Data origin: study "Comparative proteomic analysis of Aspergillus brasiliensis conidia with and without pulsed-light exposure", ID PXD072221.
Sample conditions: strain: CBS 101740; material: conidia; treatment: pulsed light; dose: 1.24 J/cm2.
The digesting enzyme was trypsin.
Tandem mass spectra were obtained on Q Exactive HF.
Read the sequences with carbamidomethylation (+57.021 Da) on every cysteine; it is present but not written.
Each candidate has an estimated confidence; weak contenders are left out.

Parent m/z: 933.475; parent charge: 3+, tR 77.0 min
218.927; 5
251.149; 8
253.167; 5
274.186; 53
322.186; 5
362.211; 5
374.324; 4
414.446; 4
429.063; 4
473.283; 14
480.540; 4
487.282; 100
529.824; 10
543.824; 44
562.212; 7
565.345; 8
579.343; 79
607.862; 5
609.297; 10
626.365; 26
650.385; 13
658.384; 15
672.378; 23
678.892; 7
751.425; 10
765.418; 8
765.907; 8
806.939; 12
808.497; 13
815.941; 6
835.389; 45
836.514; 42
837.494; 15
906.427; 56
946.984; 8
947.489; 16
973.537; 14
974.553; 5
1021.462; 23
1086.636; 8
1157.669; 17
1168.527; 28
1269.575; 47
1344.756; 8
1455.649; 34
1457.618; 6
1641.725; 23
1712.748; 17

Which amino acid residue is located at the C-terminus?
R, that is, arginine.

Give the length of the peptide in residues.
Peptide length = 23 residues.

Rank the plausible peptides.
  IREVQPIHLAWWTFDAPEGYDVR, 99%

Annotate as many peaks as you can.
274.19 -> y(2), 609.30 -> y(5), 835.39 -> y(7), 906.43 -> y(8), 1021.46 -> y(9), 1168.53 -> y(10), 1269.58 -> y(11), 1455.65 -> y(12), 1641.73 -> y(13), 1712.75 -> y(14), 626.37 -> b(5), 362.21 -> b(6)^2, 487.28 -> b(8)^2, 1086.64 -> b(9), 543.82 -> b(9)^2, 1157.67 -> b(10), 579.34 -> b(10)^2, 672.38 -> b(11)^2, 765.42 -> b(12)^2, 815.94 -> b(13)^2, 946.98 -> b(15)^2, 253.17 -> b(2)-17, 806.94 -> b(13)-18^2, 251.15 -> internal-IH, 322.19 -> internal-HLA, 562.21 -> internal-PEGYD, 947.49 -> b(15)^2 13C

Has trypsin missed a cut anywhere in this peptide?
1 skipped, after R2.